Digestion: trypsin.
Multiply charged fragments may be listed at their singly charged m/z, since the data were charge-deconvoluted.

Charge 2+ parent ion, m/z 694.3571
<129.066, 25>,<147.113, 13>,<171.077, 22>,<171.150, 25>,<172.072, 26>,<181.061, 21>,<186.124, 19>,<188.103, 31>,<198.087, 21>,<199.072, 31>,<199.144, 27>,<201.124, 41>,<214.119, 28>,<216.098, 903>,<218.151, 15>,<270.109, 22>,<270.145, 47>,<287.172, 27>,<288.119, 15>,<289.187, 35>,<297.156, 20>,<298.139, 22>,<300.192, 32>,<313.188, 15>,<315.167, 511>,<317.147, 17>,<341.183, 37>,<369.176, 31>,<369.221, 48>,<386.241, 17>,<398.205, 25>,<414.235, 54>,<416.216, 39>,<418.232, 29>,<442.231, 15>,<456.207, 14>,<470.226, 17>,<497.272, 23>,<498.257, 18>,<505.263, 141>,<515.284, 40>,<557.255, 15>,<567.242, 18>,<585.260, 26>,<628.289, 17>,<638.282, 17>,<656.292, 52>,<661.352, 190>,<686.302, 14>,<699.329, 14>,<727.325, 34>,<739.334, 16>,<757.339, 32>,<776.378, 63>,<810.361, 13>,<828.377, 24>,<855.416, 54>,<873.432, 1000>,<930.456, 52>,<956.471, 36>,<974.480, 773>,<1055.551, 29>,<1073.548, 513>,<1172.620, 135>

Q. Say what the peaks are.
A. [(147.113, "y(1) +K"), (218.151, "y(2) +A"), (289.187, "y(3) +A"), (418.232, "y(4) +E"), (505.263, "y(5) +S"), (661.352, "y(7) +GV"), (776.378, "y(8) +D"), (873.432, "y(9) +P"), (974.480, "y(10) +T"), (1073.548, "y(11) +V"), (1172.620, "y(12) +V"), (216.098, "b(2) +TN"), (315.167, "b(3) +V"), (414.235, "b(4) +V"), (515.284, "b(5) +T"), (201.124, "y(2)-NH3"), (855.416, "y(9)-H2O"), (956.471, "y(10)-H2O"), (198.087, "b(2)-H2O"), (199.072, "b(2)-NH3"), (297.156, "b(3)-H2O"), (298.139, "b(3)-NH3"), (497.272, "b(5)-H2O"), (498.257, "b(5)-NH3"), (188.103, "a(2)"), (287.172, "a(3)"), (386.241, "a(4)"), (171.150, "internal VV-CO"), (186.124, "internal NV-CO"), (199.144, "internal VV"), (214.119, "internal NV"), (270.109, "internal PDG"), (288.119, "internal SEA"), (300.192, "internal VVT"), (313.188, "internal NVV"), (369.176, "internal PDGV"), (456.207, "internal PDGVS")]

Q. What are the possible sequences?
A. TNVVTPDGVSEAAK
ID confidence: firm

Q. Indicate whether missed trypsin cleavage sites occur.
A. The peptide contains none.

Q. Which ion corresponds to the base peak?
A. m/z 873.432 = y(9); the last 9 residues (PDGVSEAAK), charge 1+.